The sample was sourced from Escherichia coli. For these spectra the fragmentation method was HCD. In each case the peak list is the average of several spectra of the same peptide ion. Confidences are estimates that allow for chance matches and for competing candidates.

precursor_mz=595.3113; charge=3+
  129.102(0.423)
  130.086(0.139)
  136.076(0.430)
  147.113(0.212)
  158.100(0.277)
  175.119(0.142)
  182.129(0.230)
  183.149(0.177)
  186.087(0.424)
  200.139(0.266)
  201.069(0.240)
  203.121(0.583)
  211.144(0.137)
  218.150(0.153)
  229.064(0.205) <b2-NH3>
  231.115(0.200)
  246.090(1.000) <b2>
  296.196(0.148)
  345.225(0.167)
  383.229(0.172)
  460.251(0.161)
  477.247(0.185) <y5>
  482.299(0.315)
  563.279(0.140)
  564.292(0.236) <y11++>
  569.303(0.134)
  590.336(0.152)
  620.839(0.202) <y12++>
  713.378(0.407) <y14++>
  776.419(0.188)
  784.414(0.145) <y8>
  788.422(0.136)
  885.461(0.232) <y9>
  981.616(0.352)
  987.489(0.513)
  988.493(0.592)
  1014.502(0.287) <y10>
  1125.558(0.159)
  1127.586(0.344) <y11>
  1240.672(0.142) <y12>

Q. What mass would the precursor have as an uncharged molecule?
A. The m/z less the proton mass (1.00728), all multiplied by 3, is 1782.912 Da.

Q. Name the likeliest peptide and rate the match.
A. MNIGQILETHLGMAAKG
How sure: 99%
Competing matches: none close

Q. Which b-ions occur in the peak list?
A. b2.

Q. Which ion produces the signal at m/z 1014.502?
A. At m/z 1014.502: y10, corresponding to the last 10 residues (ETHLGMAAKG), charge 1+.

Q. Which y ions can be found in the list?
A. y5, y8, y9, y10, y11, y12 and y14.

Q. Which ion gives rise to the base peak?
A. m/z 246.090 corresponds to b2, i.e. the first 2 residues (MN), charge 1+.